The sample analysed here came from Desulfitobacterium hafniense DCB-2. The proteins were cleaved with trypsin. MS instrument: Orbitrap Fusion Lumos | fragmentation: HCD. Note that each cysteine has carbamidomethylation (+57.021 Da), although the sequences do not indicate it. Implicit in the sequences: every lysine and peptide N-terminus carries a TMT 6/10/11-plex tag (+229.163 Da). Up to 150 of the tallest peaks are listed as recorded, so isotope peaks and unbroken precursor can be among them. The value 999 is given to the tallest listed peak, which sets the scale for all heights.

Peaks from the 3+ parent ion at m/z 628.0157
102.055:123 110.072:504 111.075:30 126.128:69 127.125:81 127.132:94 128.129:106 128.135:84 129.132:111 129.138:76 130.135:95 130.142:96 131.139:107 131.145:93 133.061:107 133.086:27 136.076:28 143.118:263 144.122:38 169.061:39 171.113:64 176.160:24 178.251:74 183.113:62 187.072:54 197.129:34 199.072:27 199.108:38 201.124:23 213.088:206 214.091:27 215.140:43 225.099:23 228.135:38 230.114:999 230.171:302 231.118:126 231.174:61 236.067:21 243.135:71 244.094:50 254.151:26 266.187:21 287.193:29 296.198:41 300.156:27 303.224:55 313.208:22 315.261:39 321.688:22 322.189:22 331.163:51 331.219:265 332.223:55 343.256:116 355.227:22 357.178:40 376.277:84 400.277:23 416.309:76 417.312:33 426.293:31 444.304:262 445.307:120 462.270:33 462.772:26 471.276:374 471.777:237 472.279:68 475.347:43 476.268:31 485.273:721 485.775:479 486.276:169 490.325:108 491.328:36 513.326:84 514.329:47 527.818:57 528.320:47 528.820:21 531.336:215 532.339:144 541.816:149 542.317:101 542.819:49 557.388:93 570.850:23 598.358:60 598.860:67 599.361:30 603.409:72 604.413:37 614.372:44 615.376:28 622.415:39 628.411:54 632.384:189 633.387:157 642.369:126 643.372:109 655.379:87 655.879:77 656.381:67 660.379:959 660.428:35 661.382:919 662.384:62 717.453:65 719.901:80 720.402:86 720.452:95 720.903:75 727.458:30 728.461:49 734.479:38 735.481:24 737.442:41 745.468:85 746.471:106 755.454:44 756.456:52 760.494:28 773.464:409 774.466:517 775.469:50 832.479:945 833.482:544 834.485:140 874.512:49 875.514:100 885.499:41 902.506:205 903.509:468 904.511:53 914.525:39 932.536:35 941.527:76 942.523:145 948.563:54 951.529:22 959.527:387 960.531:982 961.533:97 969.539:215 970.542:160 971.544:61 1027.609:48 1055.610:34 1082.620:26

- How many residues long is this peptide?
  Length: 15 residues.

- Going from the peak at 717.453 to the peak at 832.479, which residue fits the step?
  Gap of 115.026 observed, consistent with residue mass 115.027 for aspartate (D).

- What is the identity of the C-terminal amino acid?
  Asparagine (N)

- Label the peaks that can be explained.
  230.114 y2
832.479 b6
485.273 b7++
833.482 b6 13C
110.072 imm(H)
485.775 b7++ 13C
230.171 intact tag
969.539 b7
213.088 y2-NH3
486.276 b7++ 13C2
970.542 b7 13C
541.816 b8++
834.485 b6 13C2
231.118 y2 13C
102.055 imm(E)
343.256 b1
129.132 reporter
490.325 b2
131.139 reporter
133.061 y1
128.129 reporter
542.317 b8++ 13C
130.142 reporter
130.135 reporter
127.132 reporter
131.145 reporter
655.379 b10++
720.402 b11++ 13C
128.135 reporter
127.125 reporter
719.901 b11++
655.879 b10++ 13C
941.527 p++
129.138 reporter
720.903 b11++ 13C2
603.409 b3
126.128 reporter
656.381 b10++ 13C2
598.860 b9++ 13C
717.453 b5
231.174 intact tag 13C
971.544 b7 13C2
598.358 b9++
331.163 y3
542.819 b8++ 13C2
357.178 LNE internal
315.261 a1
228.135 LGG internal
604.413 b3 13C
491.328 b2 13C
660.428 b4
476.268 b7-H2O++
599.361 b9++ 13C2
111.075 imm(H) 13C
214.091 y2-NH3 13C
1082.620 b8
951.529 b7-H2O

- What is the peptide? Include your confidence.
    LFLGGDHILNEITPN - 99%

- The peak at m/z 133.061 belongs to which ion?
  m/z 133.061 = y1; the last residue (N), charge 1+.